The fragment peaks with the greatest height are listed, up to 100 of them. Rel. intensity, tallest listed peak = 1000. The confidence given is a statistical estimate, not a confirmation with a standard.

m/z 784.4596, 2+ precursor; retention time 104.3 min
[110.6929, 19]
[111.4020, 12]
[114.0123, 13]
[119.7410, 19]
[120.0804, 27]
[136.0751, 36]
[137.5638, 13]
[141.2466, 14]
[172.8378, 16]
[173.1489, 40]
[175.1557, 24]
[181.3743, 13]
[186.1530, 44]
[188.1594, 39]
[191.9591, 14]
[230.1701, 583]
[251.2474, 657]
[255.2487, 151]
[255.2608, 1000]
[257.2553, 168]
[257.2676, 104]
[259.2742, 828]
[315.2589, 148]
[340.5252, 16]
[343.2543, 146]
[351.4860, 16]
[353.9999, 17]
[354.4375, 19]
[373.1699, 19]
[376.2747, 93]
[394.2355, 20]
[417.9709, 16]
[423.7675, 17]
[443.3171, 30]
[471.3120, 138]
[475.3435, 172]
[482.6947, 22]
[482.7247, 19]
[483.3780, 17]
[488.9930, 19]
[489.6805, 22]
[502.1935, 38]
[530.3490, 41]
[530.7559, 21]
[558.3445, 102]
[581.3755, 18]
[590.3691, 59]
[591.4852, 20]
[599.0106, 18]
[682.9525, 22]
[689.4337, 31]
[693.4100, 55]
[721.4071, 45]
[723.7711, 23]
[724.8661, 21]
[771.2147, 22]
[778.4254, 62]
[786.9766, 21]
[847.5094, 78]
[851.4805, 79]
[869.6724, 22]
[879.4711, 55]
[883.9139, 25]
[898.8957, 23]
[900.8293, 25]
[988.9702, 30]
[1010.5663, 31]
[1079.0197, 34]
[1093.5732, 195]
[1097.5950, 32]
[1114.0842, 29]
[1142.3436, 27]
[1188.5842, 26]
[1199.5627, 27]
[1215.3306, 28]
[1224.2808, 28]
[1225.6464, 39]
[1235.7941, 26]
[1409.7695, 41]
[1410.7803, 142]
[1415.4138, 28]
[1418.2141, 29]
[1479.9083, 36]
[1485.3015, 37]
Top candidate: [TMT6plex]-LQSYGTVDVK[TMT6plex] [99%]
Calculated monoisotopic mass: 1566.9023 Da | Precursor mass error: +1.5 ppm | Bond coverage: 9 of 9 | Protein match: DUF547 domain-containing protein (MGAL_10B021965, A0A8B6DNY9) | Residues whose order the peaks leave open: none
Matched peaks: [(136.0751, "immonium Y"), (230.1701, "cleaved tag"), (315.2589, "a1"), (343.2543, "b1"), (373.1699, "internal-GTVD"), (376.2747, "y1"), (443.3171, "a2"), (471.3120, "b2"), (475.3435, "y2"), (530.3490, "a3"), (558.3445, "b3"), (590.3691, "y3"), (689.4337, "y4"), (693.4100, "a4"), (721.4071, "b4"), (778.4254, "b5"), (847.5094, "y6"), (851.4805, "a6"), (879.4711, "b6"), (1010.5663, "y7"), (1093.5732, "b8"), (1097.5950, "y8"), (1225.6464, "y9")]

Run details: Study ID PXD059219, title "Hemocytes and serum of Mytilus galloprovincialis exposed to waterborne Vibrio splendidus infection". The material is from Mytilus galloprovincialis. Sample details: run type: fraction series; material: hemocytes; tmt mix: 5 control and 5 Vibrio splendidus infected pools; fraction: high pH fraction 5. Digestion of the proteins employed trypsin. Instrument for these spectra: LTQ Orbitrap Elite.